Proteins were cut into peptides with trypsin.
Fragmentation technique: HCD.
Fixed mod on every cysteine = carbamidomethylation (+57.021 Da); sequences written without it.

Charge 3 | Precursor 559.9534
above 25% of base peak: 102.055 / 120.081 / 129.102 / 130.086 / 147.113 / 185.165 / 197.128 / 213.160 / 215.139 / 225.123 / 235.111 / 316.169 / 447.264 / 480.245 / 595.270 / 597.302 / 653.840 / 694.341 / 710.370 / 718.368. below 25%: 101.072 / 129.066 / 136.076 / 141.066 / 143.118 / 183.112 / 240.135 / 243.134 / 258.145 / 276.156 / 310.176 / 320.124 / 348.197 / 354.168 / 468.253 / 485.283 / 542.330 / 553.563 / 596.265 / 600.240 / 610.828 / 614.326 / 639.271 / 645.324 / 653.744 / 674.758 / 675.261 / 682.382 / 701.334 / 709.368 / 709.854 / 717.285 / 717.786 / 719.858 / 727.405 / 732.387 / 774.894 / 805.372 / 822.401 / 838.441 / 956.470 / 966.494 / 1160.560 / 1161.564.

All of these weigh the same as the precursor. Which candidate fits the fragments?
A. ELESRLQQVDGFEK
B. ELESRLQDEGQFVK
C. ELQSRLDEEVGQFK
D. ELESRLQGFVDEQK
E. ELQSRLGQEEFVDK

A
A count of matched b and y ions gives 10 for A, 7 for B, 8 for C, 6 for D and 7 for E.

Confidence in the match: 99%
Ions assigned:
* 101.072 = imm Q
* 102.055 = a1
* 120.081 = imm F
* 129.102 = y1-H2O
* 130.086 = y1-NH3
* 147.113 = y1
* 215.139 = a2
* 225.123 = b2-H2O
* 243.134 = b2
* 258.145 = y2-H2O
* 276.156 = y2
* 320.124 = internal DGF
* 354.168 = b3-H2O
* 480.245 = y4
* 485.283 = internal SRLQ
* 595.270 = y5
* 597.302 = b5-H2O
* 645.324 = y11-NH3(2+)
* 653.840 = y11(2+)
* 694.341 = y6
* 709.368 = y12-H2O(2+)
* 709.854 = y12-NH3(2+)
* 718.368 = y12(2+)
* 774.894 = y13(2+)
* 805.372 = y7-NH3
* 822.401 = y7
* 838.441 = b7-H2O
* 966.494 = b8-H2O